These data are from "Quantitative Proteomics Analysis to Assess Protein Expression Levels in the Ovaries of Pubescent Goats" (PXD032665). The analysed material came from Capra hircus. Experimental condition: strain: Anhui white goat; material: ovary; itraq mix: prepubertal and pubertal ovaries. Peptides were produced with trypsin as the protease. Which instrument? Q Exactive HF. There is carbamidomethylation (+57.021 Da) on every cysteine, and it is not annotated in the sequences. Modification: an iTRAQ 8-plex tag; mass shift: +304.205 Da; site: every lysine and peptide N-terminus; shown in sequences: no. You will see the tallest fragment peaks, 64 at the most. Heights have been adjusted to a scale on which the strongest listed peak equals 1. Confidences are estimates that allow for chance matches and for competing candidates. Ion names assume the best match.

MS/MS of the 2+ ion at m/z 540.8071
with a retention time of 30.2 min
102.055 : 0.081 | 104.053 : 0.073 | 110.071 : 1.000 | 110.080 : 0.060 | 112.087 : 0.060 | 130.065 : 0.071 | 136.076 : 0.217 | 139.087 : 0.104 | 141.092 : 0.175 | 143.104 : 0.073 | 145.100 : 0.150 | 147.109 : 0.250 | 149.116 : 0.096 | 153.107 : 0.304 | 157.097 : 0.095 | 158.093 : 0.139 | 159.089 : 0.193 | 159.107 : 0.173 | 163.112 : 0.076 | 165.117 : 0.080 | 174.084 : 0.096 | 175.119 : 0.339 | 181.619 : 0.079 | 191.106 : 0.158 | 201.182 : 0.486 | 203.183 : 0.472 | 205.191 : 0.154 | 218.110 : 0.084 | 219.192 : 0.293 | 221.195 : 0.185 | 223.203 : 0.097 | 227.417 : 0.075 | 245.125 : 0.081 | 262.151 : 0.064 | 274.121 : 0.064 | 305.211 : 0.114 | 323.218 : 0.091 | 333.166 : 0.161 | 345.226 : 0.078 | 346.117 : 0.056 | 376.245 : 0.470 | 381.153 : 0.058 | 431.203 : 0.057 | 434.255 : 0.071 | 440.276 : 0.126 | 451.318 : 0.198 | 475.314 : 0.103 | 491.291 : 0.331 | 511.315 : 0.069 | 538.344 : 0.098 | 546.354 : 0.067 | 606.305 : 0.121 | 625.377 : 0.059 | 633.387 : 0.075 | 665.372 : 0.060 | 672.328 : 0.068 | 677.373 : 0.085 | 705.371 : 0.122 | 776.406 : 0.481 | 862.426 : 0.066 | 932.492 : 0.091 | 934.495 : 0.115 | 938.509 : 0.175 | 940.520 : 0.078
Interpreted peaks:
b1: 376.245
y1: 175.119
W immonium: 159.089
y1-NH3: 158.093
y6: 705.371
y5: 606.305
tag ion: 305.211
b2: 475.314
y2-NH3: 245.125
b4: 633.387
b3: 546.354
y2: 262.151
R-NH3 immonium: 112.087
y3-NH3: 431.203
Candidates, best first: {"AVASWSR": "high, 98%"}
Modifications: only the fixed ones
Monoisotopic mass: 1079.6030 Da
Matched intensity: 20%
Backbone bonds with an ion: 6 of 6
Observed mass: 1079.600 Da